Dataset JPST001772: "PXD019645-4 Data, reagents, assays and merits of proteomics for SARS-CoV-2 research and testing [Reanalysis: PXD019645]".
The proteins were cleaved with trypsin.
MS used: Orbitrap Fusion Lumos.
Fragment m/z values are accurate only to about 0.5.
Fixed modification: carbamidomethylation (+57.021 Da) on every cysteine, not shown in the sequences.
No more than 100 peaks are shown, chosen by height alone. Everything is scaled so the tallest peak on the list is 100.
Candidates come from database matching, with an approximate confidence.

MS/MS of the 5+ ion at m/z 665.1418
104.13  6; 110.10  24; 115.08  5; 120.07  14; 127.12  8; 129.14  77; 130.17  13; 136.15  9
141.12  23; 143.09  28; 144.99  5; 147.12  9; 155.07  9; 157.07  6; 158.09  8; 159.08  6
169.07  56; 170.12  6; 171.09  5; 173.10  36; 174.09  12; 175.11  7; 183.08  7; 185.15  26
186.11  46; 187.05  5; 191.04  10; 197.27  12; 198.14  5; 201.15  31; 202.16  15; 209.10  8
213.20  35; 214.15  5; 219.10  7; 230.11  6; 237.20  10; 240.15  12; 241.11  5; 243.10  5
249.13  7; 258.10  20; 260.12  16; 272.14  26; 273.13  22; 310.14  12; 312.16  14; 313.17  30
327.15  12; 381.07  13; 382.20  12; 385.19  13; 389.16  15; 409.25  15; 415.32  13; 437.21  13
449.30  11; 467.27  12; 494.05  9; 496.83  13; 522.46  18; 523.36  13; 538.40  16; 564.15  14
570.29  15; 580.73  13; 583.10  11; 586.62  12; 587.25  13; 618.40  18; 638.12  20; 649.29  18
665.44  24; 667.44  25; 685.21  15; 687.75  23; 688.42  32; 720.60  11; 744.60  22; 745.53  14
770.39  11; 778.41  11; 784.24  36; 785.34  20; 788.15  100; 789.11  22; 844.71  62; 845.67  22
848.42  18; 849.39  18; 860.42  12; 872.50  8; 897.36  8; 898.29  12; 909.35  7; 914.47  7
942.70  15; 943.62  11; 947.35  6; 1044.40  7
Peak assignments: 104.13 M immonium, 110.10 H immonium, 129.14 y1-H2O, 147.12 y1, 158.09 a2, 169.07 b2-NH3, 186.11 b2, 258.10 y2-H2O, 312.16 b4-H2O, 313.17 b4-NH3, 389.16 y3, 618.40 y5, 744.60 y13^2+, 788.15 y14^2+, 844.71 y15^2+, 860.42 y7, 942.70 y17^2+, 947.35 y8, 1044.40 y9
Sequences that fit:
  ANSGLSMESIHVPDPVISIAMKPSNKNDLEK (almost certain)
Molecular formula: C142H237N39O48S2
Theoretical neutral mass: 3320.6745 Da
Precursor error: -0.6 ppm
Bonds covered: 11 of 30
Precursor neutral mass: 3320.673 Da
Order taken from the database: A1-N2, S3-D14, P15-V16, I19-K22, N25-K26, N27-D28, L29-E30